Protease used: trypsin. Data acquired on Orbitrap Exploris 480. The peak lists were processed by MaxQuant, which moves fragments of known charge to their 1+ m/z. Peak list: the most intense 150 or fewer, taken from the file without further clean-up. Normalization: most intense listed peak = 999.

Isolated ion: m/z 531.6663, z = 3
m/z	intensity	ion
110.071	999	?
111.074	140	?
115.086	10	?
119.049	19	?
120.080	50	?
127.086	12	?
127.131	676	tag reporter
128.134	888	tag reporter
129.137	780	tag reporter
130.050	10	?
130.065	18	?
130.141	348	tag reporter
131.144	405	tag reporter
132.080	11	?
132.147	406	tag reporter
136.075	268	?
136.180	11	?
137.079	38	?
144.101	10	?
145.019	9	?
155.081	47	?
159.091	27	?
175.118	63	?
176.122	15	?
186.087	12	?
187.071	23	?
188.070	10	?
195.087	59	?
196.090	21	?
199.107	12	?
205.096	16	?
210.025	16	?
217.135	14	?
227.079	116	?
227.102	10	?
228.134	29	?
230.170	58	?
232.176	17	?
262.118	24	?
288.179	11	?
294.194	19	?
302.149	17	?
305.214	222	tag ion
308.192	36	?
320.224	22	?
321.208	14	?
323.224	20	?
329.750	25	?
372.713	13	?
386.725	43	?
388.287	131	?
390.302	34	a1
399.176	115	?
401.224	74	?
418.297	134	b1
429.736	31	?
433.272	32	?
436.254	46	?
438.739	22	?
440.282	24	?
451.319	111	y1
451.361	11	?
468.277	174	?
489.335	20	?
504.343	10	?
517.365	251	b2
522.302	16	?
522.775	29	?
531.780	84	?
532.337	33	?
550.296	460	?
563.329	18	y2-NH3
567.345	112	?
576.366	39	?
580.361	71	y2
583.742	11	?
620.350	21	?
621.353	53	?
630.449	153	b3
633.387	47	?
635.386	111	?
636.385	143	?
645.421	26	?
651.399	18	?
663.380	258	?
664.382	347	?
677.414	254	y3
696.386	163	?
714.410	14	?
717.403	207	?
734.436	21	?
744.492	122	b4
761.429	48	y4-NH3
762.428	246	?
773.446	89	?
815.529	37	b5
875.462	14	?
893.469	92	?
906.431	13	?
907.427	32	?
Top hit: (tmtpro)-IVLNATPEK(tmtpro)
Chance of being right: 0.99
Chemical formula: C60[13C]14H127N13[15N]4O20; Calculated mass: 1591.9794 Da; Precursor error: -1.5 ppm; Intensity explained: 46%; Bond coverage: 8 of 8; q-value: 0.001; Measured neutral mass: 1591.977 Da; Order not shown by the fragments: none